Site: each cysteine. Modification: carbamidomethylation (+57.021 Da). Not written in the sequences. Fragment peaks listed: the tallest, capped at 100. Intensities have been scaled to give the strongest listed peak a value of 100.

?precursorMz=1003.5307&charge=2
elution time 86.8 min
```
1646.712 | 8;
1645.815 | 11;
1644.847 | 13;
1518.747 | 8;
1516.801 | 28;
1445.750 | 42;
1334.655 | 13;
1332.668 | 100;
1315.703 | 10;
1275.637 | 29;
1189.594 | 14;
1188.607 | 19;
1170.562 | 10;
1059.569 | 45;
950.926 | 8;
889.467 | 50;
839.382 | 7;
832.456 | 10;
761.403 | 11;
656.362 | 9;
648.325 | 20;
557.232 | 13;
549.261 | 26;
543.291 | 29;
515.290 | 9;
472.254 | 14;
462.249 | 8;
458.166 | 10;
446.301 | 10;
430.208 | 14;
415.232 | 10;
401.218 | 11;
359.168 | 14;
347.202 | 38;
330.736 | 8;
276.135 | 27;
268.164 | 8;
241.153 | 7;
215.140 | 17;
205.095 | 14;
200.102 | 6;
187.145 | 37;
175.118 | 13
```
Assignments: 175.118 = y1, 347.202 = y3, 549.261 = y5, 648.325 = y6, 761.403 = y7, 832.456 = y8, 889.467 = y9, 1059.569 = y11, 1188.607 = y12, 1275.637 = y13, 1332.668 = y14, 1445.750 = y15, 1516.801 = y16, 1644.847 = y18, 215.140 = b2, 401.218 = b4-H2O, 472.254 = b5-H2O, 543.291 = b6-H2O, 656.362 = b7-H2O, 187.145 = a2, 200.102 = internal GAA, 205.095 = internal FG
Rank 1: TIFGAALGSEGLGALVSDTAR
How sure: 99%
Error: -0.6 ppm
Intensity explained: 72%
Backbone bonds with an ion: 15 of 20
From protein: Xanthine/uracil permease family protein (SP_0287, A0A0H2UNH2)
Organism: Streptococcus pneumoniae
Order not fixed by the main ion series: T1-I2, G4-A5, G11-L12, S17-D18, T19-A20

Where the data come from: Organism: Streptococcus pneumoniae TIGR4. The sample: strain: TIGR4; material: purified 70S ribosome; genotype: wild type; extract: in-gel trypsin digest, three gel slices. Digestion: trypsin. The experiment used Q Exactive HF as its mass spectrometer.